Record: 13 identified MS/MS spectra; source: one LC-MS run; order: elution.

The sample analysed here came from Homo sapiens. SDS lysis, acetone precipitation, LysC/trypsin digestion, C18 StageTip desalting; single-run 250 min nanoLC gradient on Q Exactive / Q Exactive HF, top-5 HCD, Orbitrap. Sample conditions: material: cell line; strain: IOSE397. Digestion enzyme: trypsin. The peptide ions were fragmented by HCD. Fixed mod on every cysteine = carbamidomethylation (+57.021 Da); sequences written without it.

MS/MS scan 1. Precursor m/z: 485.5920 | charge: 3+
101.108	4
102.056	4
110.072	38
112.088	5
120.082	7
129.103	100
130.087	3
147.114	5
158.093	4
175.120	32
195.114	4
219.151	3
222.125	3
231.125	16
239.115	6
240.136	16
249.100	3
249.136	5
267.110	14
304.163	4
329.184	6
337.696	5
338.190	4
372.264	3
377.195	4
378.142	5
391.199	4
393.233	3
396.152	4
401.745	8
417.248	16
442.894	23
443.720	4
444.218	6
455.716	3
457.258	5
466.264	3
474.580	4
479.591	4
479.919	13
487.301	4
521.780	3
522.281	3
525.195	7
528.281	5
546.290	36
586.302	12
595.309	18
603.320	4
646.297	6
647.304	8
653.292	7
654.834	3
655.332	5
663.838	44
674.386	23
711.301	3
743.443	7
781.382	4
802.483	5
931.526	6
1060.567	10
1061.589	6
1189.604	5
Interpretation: KHEEEKKELER
Assignment confidence: 99%
Not ruled out: -
Modified residues: none | Calculated monoisotopic mass: 1453.7525 Da
Peak labels:
m/z 101.108: a1+
m/z 102.056: Imm-E
m/z 110.072: Imm-H
m/z 112.088: Imm-R-NH3
m/z 158.093: y1-NH3+
m/z 175.120: y1+
m/z 239.115: int(HE-CO)
m/z 249.100: int(HE-H2O)
m/z 249.136: b2-NH3+
m/z 267.110: int(HE)
m/z 304.163: y2+
m/z 329.184: y5-NH3++
m/z 337.696: y5++
m/z 377.195: b3-H2O+
m/z 378.142: int(HEE-H2O)
m/z 391.199: b6++
m/z 393.233: y6-NH3++
m/z 396.152: int(HEE)
m/z 401.745: y6++
m/z 417.248: y3+
m/z 442.894: y10+++
m/z 457.258: y7-H2O++
m/z 466.264: y7++
m/z 479.591: prec-H2O+++
m/z 479.919: prec-NH3+++
m/z 521.780: y8-H2O++
m/z 522.281: y8-H2O++ M+1
m/z 525.195: int(HEEE)
m/z 528.281: y4-H2O+
m/z 546.290: y4+
m/z 586.302: y9-H2O++
m/z 595.309: y9++
m/z 653.292: b5+
m/z 654.834: y10-H2O++
m/z 655.332: y10-H2O++ M+1
m/z 663.838: y10++
m/z 674.386: y5+
m/z 781.382: b6+
m/z 802.483: y6+
m/z 931.526: y7+
m/z 1060.567: y8+
m/z 1189.604: y9+

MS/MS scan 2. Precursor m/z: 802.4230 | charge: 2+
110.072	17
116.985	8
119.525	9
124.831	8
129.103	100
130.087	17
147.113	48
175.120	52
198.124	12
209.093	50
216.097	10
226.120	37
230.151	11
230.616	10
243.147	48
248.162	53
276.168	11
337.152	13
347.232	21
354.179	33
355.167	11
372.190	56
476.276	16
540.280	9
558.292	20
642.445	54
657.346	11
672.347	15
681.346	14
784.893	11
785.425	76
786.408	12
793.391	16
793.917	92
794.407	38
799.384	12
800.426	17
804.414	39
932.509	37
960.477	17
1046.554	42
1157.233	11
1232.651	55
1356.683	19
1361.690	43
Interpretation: NKESVNKAQEEVTK
Assignment confidence: 99%
Not ruled out: -
Modified residues: none | Calculated monoisotopic mass: 1602.8213 Da
Peak labels:
m/z 129.103: y1-H2O+
m/z 130.087: y1-NH3+
m/z 147.113: y1+
m/z 226.120: b2-NH3+
m/z 230.151: y2-H2O+
m/z 243.147: b2+
m/z 248.162: y2+
m/z 347.232: y3+
m/z 354.179: b3-H2O+
m/z 355.167: b3-NH3+
m/z 372.190: b3+
m/z 476.276: y4+
m/z 540.280: b5-H2O+
m/z 558.292: b5+
m/z 672.347: y12-H2O++
m/z 681.346: y12++
m/z 786.408: y7-H2O+
m/z 793.917: prec-NH3++
m/z 800.426: b7+
m/z 804.414: y7+
m/z 932.509: y8+
m/z 1046.554: y9+
m/z 1232.651: y11+
m/z 1356.683: b12+
m/z 1361.690: y12+

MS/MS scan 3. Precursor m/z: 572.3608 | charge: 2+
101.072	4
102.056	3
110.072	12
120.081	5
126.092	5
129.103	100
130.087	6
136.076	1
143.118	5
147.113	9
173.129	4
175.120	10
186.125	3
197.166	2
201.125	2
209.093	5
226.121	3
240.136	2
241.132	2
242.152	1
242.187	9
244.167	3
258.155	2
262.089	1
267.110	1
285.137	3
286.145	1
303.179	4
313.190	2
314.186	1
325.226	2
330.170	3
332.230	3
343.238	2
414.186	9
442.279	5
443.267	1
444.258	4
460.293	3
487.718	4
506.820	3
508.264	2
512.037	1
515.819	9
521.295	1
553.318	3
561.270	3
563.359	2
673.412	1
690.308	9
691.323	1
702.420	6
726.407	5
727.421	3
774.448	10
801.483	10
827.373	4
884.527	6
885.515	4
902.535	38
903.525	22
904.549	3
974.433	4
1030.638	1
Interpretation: IKTVELQGKK
Assignment confidence: 99%
Not ruled out: -
Modified residues: none | Calculated monoisotopic mass: 1142.7023 Da
Peak labels:
m/z 101.072: Imm-Q
m/z 102.056: Imm-E
m/z 129.103: y1-H2O+
m/z 130.087: y1-NH3+
m/z 147.113: y1+
m/z 242.187: b2+
m/z 314.186: int(QGK)
m/z 325.226: b3-H2O+
m/z 330.170: int(TVE)
m/z 332.230: y3+
m/z 343.238: b3+
m/z 442.279: y4-H2O+
m/z 443.267: y4-NH3+
m/z 460.293: y4+
m/z 506.820: y9-H2O++
m/z 515.819: y9++
m/z 563.359: prec-H2O++
m/z 702.420: y6+
m/z 801.483: y7+
m/z 884.527: y8-H2O+
m/z 885.515: y8-NH3+
m/z 902.535: y8+
m/z 1030.638: y9+

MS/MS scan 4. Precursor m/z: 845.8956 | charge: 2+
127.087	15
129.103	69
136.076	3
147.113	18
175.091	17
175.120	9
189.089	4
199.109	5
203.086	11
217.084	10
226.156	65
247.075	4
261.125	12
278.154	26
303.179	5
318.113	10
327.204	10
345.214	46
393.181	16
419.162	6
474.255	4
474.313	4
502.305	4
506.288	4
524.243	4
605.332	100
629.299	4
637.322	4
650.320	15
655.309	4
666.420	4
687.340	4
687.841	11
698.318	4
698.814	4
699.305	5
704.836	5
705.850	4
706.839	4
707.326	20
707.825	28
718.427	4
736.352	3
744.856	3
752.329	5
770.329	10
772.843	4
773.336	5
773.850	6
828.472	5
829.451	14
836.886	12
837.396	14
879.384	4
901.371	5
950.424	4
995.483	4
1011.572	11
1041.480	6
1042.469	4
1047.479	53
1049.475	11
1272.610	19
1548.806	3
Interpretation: AMDTPKPAGGDEKDMK
Assignment confidence: 99%
Not ruled out: -
Modified residues: none | Calculated monoisotopic mass: 1689.7702 Da
Peak labels:
m/z 129.103: y1-H2O+
m/z 147.113: y1+
m/z 175.091: a2+
m/z 203.086: b2+
m/z 261.125: y2-NH3+
m/z 278.154: y2+
m/z 318.113: b3+
m/z 327.204: int(TPK)
m/z 393.181: y3+
m/z 419.162: b4+
m/z 524.243: y10++
m/z 650.320: y5+
m/z 687.340: y13++
m/z 698.318: b14-H2O++
m/z 698.814: b14-NH3++
m/z 707.326: b14++
m/z 707.825: b14++ M+1
m/z 736.352: y14-NH3++
m/z 744.856: y14++
m/z 772.843: b15++
m/z 836.886: prec-H2O++
m/z 879.384: y8+
m/z 950.424: y9+
m/z 1041.480: b11+
m/z 1047.479: y10+

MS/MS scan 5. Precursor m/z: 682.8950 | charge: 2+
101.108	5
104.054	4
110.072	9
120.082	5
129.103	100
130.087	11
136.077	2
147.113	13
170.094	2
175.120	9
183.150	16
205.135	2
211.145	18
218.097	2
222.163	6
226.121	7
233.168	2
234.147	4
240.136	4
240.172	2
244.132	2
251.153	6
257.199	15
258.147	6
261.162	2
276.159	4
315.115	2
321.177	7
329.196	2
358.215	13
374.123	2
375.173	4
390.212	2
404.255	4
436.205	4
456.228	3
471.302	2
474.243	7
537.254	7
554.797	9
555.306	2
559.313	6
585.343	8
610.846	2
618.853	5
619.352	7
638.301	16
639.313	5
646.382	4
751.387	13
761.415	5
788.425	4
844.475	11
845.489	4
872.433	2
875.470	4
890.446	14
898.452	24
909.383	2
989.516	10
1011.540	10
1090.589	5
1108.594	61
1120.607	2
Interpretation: KKPLFITTDSSK
Assignment confidence: 99%
Not ruled out: -
Modified residues: none | Calculated monoisotopic mass: 1363.7711 Da
Peak labels:
m/z 101.108: a1+
m/z 120.082: Imm-F
m/z 129.103: y1-H2O+
m/z 130.087: y1-NH3+
m/z 147.113: y1+
m/z 234.147: y2+
m/z 240.172: b2-NH3+
m/z 257.199: b2+
m/z 321.177: y3+
m/z 358.215: int(PLF)
m/z 436.205: y4+
m/z 471.302: int(PLFI)
m/z 537.254: y5+
m/z 554.797: y10++
m/z 618.853: y11++
m/z 619.352: y11++ M+1
m/z 638.301: y6+
m/z 751.387: y7+
m/z 898.452: y8+
m/z 1011.540: y9+
m/z 1090.589: y10-H2O+
m/z 1108.594: y10+

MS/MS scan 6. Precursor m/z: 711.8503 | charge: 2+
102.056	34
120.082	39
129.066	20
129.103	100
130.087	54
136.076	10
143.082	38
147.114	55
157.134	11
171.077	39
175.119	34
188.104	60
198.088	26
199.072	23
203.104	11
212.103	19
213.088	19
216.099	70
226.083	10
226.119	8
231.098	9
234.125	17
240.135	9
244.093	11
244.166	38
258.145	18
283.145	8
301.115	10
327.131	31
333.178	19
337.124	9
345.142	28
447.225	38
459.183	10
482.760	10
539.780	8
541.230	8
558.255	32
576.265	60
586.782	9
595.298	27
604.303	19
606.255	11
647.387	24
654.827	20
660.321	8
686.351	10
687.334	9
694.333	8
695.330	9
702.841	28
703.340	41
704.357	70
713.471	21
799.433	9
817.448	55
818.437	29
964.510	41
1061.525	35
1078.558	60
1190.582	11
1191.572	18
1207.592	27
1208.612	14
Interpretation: NTENFLKENGEK
Assignment confidence: 99%
Not ruled out: -
Modified residues: none | Calculated monoisotopic mass: 1421.6787 Da
Peak labels:
m/z 102.056: Imm-E
m/z 120.082: Imm-F
m/z 129.103: y1-H2O+
m/z 130.087: y1-NH3+
m/z 147.114: y1+
m/z 188.104: a2+
m/z 198.088: b2-H2O+
m/z 199.072: b2-NH3+
m/z 203.104: int(TE-CO)
m/z 213.088: int(TE-H2O)
m/z 216.099: b2+
m/z 226.083: int(EN-H2O)
m/z 231.098: int(TE)
m/z 244.093: int(EN)
m/z 258.145: y2-H2O+
m/z 301.115: int(ENG)
m/z 327.131: b3-H2O+
m/z 333.178: y3+
m/z 345.142: b3+
m/z 447.225: y4+
m/z 459.183: b4+
m/z 482.760: y8++
m/z 539.780: y9++
m/z 558.255: y5-H2O+
m/z 576.265: y5+
m/z 595.298: y10-H2O++
m/z 604.303: y10++
m/z 606.255: b5+
m/z 654.827: y11++
m/z 686.351: y6-H2O+
m/z 687.334: y6-NH3+
m/z 702.841: prec-H2O++
m/z 703.340: prec-NH3++
m/z 704.357: y6+
m/z 799.433: y7-H2O+
m/z 817.448: y7+
m/z 964.510: y8+
m/z 1061.525: y9-NH3+
m/z 1078.558: y9+
m/z 1190.582: y10-NH3+
m/z 1207.592: y10+

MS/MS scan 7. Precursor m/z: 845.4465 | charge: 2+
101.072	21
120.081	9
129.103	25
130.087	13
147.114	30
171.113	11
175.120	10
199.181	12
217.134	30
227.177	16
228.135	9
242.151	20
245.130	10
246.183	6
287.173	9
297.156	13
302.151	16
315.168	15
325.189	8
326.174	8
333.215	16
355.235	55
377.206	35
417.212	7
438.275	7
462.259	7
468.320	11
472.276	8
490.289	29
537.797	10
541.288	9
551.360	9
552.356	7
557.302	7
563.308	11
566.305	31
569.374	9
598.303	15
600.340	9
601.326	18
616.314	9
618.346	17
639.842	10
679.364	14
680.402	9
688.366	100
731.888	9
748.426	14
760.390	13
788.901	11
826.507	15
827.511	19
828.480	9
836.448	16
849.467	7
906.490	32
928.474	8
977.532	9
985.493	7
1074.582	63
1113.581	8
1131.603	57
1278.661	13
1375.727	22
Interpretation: LGGSPFGPAGTGKTESVK
Assignment confidence: 99%
Not ruled out: -
Modified residues: none | Calculated monoisotopic mass: 1688.8733 Da
Peak labels:
m/z 120.081: Imm-F
m/z 129.103: y1-H2O+
m/z 130.087: y1-NH3+
m/z 147.114: y1+
m/z 171.113: b2+
m/z 217.134: int(PF-CO)
m/z 228.135: b3+
m/z 245.130: int(PF)
m/z 246.183: y2+
m/z 287.173: a4+
m/z 297.156: b4-H2O+
m/z 302.151: int(PFG)
m/z 315.168: b4+
m/z 333.215: y3+
m/z 462.259: y4+
m/z 537.797: y11++
m/z 557.302: y12-H2O++
m/z 563.308: y5+
m/z 566.305: y12++
m/z 598.303: b7-H2O+
m/z 616.314: b7+
m/z 639.842: y13++
m/z 679.364: y14-H2O++
m/z 688.366: y14++
m/z 731.888: y15++
m/z 748.426: y7+
m/z 760.390: y16++
m/z 788.901: y17++
m/z 836.448: prec-H2O++
m/z 849.467: y8+
m/z 906.490: y9+
m/z 977.532: y10+
m/z 1074.582: y11+
m/z 1113.581: y12-H2O+
m/z 1131.603: y12+
m/z 1278.661: y13+
m/z 1375.727: y14+

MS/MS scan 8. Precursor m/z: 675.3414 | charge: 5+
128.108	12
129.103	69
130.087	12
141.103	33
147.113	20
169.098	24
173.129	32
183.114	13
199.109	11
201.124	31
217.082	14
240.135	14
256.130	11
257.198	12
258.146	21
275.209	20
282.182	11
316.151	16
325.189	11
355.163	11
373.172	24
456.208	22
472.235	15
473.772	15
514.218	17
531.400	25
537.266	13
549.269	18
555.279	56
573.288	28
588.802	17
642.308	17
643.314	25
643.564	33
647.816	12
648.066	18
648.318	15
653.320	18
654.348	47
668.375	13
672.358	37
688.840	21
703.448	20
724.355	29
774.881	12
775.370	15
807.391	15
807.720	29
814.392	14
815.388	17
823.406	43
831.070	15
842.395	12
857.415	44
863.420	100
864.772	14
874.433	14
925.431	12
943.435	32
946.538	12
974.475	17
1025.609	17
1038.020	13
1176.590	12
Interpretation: VTVDTGVIPASEEKAETPTAAEDDNEGDKKKK
Assignment confidence: 99%
Not ruled out: -
Modified residues: none | Calculated monoisotopic mass: 3371.6580 Da
Peak labels:
m/z 129.103: y1-H2O+
m/z 130.087: y1-NH3+
m/z 141.103: int(PA-CO)
m/z 147.113: y1+
m/z 169.098: int(PA)
m/z 173.129: a2+
m/z 183.114: b2-H2O+
m/z 199.109: int(TP)
m/z 201.124: b2+
m/z 217.082: int(DT)
m/z 240.135: int(EK-H2O)
m/z 256.130: int(PAS)
m/z 257.198: y2-H2O+
m/z 258.146: int(EK)
m/z 275.209: y2+
m/z 282.182: b3-H2O+
m/z 316.151: int(TVD)
m/z 373.172: int(VDTG)
m/z 473.772: y8++
m/z 514.218: int(PASEE)
m/z 531.400: y4+
m/z 549.269: y15+++
m/z 555.279: b6-H2O+
m/z 573.288: b6+
m/z 588.802: y10++
m/z 642.308: int(PASEEK)
m/z 653.320: y11++
m/z 654.348: b7-H2O+
m/z 672.358: b7+
m/z 688.840: y12++
m/z 703.448: y6+
m/z 724.355: y13++
m/z 774.881: y14++
m/z 807.391: y22+++
m/z 807.720: y22+++ M+1
m/z 823.406: y15++
m/z 831.070: y23+++
m/z 863.420: y24+++
m/z 946.538: y8+
m/z 1038.020: y19++
m/z 1176.590: y10+

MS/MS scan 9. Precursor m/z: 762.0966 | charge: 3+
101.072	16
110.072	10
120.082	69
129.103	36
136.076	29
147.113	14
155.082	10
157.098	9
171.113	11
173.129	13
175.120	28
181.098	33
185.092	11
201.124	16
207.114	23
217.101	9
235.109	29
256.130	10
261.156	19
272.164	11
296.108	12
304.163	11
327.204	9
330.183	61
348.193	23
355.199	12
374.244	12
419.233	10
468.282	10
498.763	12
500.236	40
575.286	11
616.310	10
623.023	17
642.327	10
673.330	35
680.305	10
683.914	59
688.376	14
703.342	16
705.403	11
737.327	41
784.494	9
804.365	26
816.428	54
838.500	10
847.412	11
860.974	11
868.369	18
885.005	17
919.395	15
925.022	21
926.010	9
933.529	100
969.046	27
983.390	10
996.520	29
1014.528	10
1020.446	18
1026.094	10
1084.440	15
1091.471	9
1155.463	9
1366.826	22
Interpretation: FSIAPSSLDPSNRKPLTVLNK
Assignment confidence: 90%
Not ruled out: -
Modified residues: none | Calculated monoisotopic mass: 2283.2587 Da
Peak labels:
m/z 120.082: Imm-F
m/z 129.103: y1-H2O+
m/z 147.113: y1+
m/z 207.114: a2+
m/z 217.101: b2-H2O+
m/z 235.109: b2+
m/z 256.130: int(APS)
m/z 261.156: y2+
m/z 272.164: int(SIA)
m/z 327.204: int(VLN)
m/z 330.183: b3-H2O+
m/z 348.193: b3+
m/z 374.244: y3+
m/z 419.233: b4+
m/z 500.236: int(PSSLD)
m/z 683.914: y12++
m/z 784.494: y7+
m/z 885.005: y16++
m/z 925.022: y17-NH3++
m/z 933.529: y17++
m/z 969.046: y18++
m/z 1366.826: y12+

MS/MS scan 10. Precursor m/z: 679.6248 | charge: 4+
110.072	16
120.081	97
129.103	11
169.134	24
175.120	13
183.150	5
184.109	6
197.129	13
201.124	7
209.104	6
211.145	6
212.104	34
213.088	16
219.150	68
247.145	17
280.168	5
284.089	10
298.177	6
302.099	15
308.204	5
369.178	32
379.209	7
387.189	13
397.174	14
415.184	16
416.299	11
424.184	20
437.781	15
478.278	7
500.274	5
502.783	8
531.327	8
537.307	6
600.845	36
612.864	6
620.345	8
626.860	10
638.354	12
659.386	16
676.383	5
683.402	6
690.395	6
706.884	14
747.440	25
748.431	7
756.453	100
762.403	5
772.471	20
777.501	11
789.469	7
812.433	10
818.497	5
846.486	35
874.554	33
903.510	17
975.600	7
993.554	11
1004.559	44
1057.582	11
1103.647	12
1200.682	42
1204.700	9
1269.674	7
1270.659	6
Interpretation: VFGPTIVAHAVPNPDPVTMLQDIKR
Assignment confidence: 99%
Not ruled out: -
Modified residues: none | Calculated monoisotopic mass: 2714.4578 Da
Peak labels:
m/z 110.072: Imm-H
m/z 120.081: Imm-F
m/z 169.134: int(VP-CO)
m/z 175.120: y1+
m/z 184.109: int(PN-CO)
m/z 197.129: int(VP)
m/z 201.124: int(VT)
m/z 209.104: int(AH)
m/z 212.104: int(PN)
m/z 213.088: int(PD)
m/z 219.150: a2+
m/z 247.145: b2+
m/z 280.168: int(PVT-H2O)
m/z 298.177: int(PVT)
m/z 379.209: int(VAHA)
m/z 416.299: y3+
m/z 424.184: int(PNPD)
m/z 502.783: y8++
m/z 531.327: y4+
m/z 600.845: y10++
m/z 659.386: y5+
m/z 706.884: y12++
m/z 772.471: y6+
m/z 812.433: y14++
m/z 903.510: y7+
m/z 993.554: b10+
m/z 1004.559: y8+
m/z 1200.682: y10+
Likely interfering peptide: EGDIIPPLTGATPPLIGHLK, charge 3, m/z 680.39; its peaks: b3+ 302.099, b4+ 415.184, y7+ 777.501, y8+ 874.554, y9+ 975.600

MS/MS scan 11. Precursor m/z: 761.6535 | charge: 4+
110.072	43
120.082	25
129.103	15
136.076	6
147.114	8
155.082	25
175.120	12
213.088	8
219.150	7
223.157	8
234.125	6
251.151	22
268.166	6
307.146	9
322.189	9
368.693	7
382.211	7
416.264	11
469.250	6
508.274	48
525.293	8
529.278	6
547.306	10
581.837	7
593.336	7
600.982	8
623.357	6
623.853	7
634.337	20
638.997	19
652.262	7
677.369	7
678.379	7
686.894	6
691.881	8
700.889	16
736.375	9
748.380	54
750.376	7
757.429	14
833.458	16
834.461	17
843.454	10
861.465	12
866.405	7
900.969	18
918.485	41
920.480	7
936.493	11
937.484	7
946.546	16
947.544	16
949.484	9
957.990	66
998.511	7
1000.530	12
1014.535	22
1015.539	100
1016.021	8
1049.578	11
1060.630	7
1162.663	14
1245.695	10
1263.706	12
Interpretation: HLDRVDSILLTHIGDDNLPGINSMLQR at M+1
Assignment confidence: 90%
Not ruled out: -
Modified residues: none | Calculated monoisotopic mass: 3041.5717 Da
Peak labels:
m/z 110.072: Imm-H
m/z 155.082: int(PG)
m/z 175.120: y1+
m/z 223.157: a2+
m/z 251.151: b2+
m/z 268.166: int(LPG)
m/z 368.693: b6++
m/z 382.211: int(NLPG)
m/z 416.264: y3+
m/z 508.274: y9++
m/z 525.293: b9++
m/z 547.306: y4+
m/z 581.837: b10++
m/z 600.982: b16+++
m/z 623.357: b11-H2O++
m/z 634.337: y5+
m/z 638.997: b17+++
m/z 691.881: b12-H2O++
m/z 700.889: b12++
m/z 736.375: b6+
m/z 748.380: y6+
m/z 757.429: b13++
m/z 843.454: b15++
m/z 861.465: y7+
m/z 900.969: b16++
m/z 918.485: y8+
m/z 936.493: b8+
m/z 949.484: b17-NH3++
m/z 957.990: b17++
m/z 998.511: y9-NH3+
m/z 1014.535: b18++
m/z 1015.539: y9+
m/z 1049.578: b9+
m/z 1162.663: b10+
m/z 1245.695: b11-H2O+
m/z 1263.706: b11+

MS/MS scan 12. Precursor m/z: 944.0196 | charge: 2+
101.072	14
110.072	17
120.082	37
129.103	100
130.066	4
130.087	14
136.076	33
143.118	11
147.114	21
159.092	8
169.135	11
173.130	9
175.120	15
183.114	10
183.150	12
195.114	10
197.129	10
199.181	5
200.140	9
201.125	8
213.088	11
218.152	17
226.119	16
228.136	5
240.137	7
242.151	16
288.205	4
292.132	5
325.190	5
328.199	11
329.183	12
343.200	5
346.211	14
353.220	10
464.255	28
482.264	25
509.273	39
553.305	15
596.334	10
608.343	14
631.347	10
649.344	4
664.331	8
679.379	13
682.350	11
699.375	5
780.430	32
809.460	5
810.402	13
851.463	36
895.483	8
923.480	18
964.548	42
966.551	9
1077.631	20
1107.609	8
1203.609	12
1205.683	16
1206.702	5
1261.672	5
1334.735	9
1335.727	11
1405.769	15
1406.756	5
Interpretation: (-17.03)-QLKEAEQILATAVYQAK
Assignment confidence: 99%
Not ruled out: -
Modified residues: cyclisation to pyroglutamate on the N-terminus | Calculated monoisotopic mass: 1886.0149 Da
Peak labels:
m/z 101.072: Imm-Q
m/z 129.103: y1-H2O+
m/z 130.087: y1-NH3+
m/z 136.076: Imm-Y
m/z 147.114: y1+
m/z 197.129: a2+
m/z 200.140: y2-H2O+
m/z 201.125: y2-NH3+
m/z 218.152: y2+
m/z 242.151: int(QI)
m/z 292.132: int(YQ)
m/z 328.199: y3-H2O+
m/z 329.183: y3-NH3+
m/z 343.200: int(ATAV)
m/z 346.211: y3+
m/z 353.220: b3+
m/z 464.255: b4-H2O+
m/z 482.264: b4+
m/z 509.273: y4+
m/z 553.305: b5+
m/z 608.343: y5+
m/z 631.347: b12-H2O++
m/z 664.331: b6-H2O+
m/z 679.379: y6+
m/z 682.350: b6+
m/z 780.430: y7+
m/z 810.402: b7+
m/z 851.463: y8+
m/z 923.480: b8+
m/z 964.548: y9+
m/z 1077.631: y10+
m/z 1107.609: b10+
m/z 1205.683: y11+
m/z 1261.672: b12-H2O+
m/z 1334.735: y12+
m/z 1335.727: y12+ M+1
m/z 1405.769: y13+

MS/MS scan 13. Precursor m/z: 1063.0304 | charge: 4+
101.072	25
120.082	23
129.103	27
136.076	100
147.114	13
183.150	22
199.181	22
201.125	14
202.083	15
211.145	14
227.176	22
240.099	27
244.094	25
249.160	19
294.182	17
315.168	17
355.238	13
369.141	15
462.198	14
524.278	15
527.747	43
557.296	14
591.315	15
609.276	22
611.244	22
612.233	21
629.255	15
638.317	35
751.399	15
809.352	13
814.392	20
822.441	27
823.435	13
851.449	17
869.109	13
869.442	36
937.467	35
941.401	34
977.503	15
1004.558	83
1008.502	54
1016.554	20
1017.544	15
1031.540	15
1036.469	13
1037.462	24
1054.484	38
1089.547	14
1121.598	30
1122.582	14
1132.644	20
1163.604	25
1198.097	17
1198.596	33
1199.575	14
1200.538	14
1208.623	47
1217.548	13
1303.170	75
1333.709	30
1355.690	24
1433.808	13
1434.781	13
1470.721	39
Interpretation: QQEQDPTNLYISNLPLSMDEQELEGMLKPFGQVISTR
Assignment confidence: 90%
Not ruled out: -
Modified residues: none | Calculated monoisotopic mass: 4248.0719 Da
Peak labels:
m/z 101.072: a1+
m/z 120.082: Imm-F
m/z 136.076: Imm-Y
m/z 183.150: int(LP-CO)
m/z 201.125: int(IS)
m/z 202.083: int(SN)
m/z 211.145: int(LP)
m/z 240.099: b2-NH3+
m/z 244.094: int(QD)
m/z 315.168: int(ISN)
m/z 369.141: b3-NH3+
m/z 611.244: b5-H2O+
m/z 612.233: b5-NH3+
m/z 629.255: b5+
m/z 809.352: b7-H2O+
m/z 869.109: y23+++
m/z 869.442: y23+++ M+1
m/z 941.401: b8+
m/z 1004.558: y9+
m/z 1031.540: y18++
m/z 1036.469: b9-H2O+
m/z 1037.462: b9-NH3+
m/z 1054.484: b9+
m/z 1132.644: y10+
m/z 1198.097: y21++
m/z 1198.596: y21++ M+1
m/z 1217.548: b10+
m/z 1303.170: y23++
m/z 1433.808: y13+